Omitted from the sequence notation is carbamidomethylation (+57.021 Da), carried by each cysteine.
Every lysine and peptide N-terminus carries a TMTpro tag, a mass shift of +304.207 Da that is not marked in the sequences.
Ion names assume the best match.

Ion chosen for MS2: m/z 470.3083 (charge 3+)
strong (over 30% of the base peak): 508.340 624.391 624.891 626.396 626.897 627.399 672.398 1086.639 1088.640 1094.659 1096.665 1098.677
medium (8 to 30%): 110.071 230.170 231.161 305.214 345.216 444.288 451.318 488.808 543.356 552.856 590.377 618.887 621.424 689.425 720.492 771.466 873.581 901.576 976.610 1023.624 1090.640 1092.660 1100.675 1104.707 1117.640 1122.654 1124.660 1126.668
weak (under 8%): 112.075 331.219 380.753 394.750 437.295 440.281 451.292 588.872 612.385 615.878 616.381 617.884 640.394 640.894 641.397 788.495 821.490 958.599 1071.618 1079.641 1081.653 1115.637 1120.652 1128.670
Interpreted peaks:
231.16,b1^2+
305.21,intact tag
345.22,b3^2+
394.75,b4^2+
451.29,b5^2+
451.32,y1
508.34,y2
543.36,b2-NH3
621.42,y3
672.40,b3-NH3
689.43,b3
720.49,y4
771.47,b4-NH3
788.50,b4
873.58,a5
901.58,b5
958.60,b6
Possible identities:
1) RVEVIGK	likely
2) RVEVLGK	unlikely
Observed mass: 1407.903 Da

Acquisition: Sample origin: Homo sapiens. Protease used: trypsin. MS2 spectra: HCD, acquired on Orbitrap Exploris 480.